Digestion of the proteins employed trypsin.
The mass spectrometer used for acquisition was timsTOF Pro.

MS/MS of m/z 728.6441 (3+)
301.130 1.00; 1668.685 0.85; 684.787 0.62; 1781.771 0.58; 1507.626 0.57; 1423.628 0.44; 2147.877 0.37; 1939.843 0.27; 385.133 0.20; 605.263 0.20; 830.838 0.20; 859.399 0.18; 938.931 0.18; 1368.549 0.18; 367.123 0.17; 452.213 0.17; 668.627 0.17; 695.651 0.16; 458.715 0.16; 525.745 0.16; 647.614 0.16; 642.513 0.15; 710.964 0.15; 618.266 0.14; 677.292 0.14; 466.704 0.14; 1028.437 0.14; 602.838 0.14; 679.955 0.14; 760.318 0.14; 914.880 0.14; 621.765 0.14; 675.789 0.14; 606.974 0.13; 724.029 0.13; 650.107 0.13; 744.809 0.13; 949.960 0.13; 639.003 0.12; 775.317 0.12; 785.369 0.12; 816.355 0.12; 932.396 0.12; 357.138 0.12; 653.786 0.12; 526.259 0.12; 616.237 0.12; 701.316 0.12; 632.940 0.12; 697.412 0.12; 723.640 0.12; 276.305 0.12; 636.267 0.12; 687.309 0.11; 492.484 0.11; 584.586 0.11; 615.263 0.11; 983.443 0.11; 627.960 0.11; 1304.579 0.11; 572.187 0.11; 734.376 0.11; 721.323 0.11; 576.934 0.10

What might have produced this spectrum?
EDGTIYHPHSDM[+15.9949]C[+57.0215]VTSYR - very strong

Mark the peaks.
{"385.133": "b4-H2O", "466.704": "y7 2+", "525.745": "b9 2+", "526.259": "y4", "636.267": "y10 2+", "675.789": "y11-H2O 2+", "684.787": "y11 2+", "744.809": "y12-NH3 2+", "785.369": "y6", "816.355": "b7", "914.880": "b16-H2O 2+", "932.396": "y7", "1368.549": "y11", "1668.685": "y13", "1781.771": "y14", "1939.843": "y16"}